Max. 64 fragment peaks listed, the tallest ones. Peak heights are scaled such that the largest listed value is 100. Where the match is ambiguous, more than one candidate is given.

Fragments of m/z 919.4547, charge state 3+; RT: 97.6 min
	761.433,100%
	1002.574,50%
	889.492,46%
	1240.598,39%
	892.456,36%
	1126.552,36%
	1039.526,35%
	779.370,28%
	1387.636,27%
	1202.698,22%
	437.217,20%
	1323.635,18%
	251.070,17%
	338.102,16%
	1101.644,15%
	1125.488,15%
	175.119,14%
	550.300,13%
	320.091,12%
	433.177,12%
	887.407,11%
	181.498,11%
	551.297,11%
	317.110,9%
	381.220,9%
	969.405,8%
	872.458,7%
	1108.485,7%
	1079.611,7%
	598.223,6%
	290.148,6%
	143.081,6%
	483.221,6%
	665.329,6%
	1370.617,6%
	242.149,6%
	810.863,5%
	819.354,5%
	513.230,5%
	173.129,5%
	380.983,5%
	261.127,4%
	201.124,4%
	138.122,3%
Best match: FTYAQNEDGVSNDLTVLQPLGGYVR - 0.90
Mods: none
Formula: C122H186N32O41
Calculated monoisotopic mass: 2755.3453 Da
Mass error: -1.1 ppm
Matched intensity: 44%
Bond coverage: 10 of 24
Source protein: Perforin-like protein PLP1 (PLP1, S8F8Y9)
Location: 510-534
Neutral mass: 2755.342 Da
Order taken from the database: F1-A4, Q5-D8, G9-V10, S11-L14, P19-L20, G21-V24
Peak assignments:
mz,ion
173.129,int. TV-CO
175.119,y1
201.124,int. TV
242.149,int. LQ
317.110,int. SND
381.220,y7++
483.221,b4
551.297,y5
761.433,y7
872.458,y8-NH3
889.492,y8
969.405,b8
1002.574,y9
1101.644,y10
1125.488,b10
1202.698,y11

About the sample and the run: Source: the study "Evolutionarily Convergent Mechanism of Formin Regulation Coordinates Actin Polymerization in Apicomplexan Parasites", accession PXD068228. Sample species: Toxoplasma gondii ME49. Recorded for this sample: strain: ME49; extract: in-gel tryptic digest. Enzymatic digestion was performed using trypsin. Instrument: Orbitrap Eclipse.